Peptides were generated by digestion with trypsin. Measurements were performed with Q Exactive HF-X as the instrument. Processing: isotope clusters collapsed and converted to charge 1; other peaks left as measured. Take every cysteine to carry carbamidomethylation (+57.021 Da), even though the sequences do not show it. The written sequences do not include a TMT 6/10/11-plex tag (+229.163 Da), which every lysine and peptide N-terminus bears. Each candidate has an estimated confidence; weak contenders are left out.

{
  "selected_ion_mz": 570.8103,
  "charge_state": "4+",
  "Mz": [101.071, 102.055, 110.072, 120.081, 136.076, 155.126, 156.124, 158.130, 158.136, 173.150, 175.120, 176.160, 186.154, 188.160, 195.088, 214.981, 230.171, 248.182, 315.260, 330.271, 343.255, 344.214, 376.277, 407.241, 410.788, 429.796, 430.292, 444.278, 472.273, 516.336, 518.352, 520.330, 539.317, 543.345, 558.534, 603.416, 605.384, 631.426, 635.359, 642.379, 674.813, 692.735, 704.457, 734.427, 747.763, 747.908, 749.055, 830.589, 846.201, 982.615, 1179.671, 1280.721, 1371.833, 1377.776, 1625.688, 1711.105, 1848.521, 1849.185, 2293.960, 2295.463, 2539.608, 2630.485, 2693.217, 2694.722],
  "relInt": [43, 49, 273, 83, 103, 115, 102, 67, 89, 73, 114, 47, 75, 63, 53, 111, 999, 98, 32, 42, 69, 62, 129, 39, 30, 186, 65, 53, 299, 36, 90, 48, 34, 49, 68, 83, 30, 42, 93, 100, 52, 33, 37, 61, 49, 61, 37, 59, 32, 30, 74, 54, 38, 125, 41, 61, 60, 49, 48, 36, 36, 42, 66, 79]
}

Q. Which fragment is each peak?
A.
* 101.07 = immonium Q
* 120.08 = immonium F
* 175.12 = y1
* 230.17 = tag ion
* 344.21 = b1
* 444.28 = a2
* 472.27 = b2
* 543.35 = a3
* 603.42 = y3
* 642.38 = b4
* 1179.67 = y8
* 1280.72 = y9
* 1377.78 = y10

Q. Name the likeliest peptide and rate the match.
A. NQVAM(ox)NPTNTVFDAKR - 99%

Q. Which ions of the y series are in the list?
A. y1, y3, y8, y9 and y10.

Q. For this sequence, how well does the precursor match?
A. Using the theoretical m/z of 570.8097, one obtains an error of +1.0 ppm.

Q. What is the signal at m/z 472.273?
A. m/z 472.273 is assigned as b2, that is, the first 2 residues (NQ), charge 1+.

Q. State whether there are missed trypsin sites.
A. It contains 1, located after K15.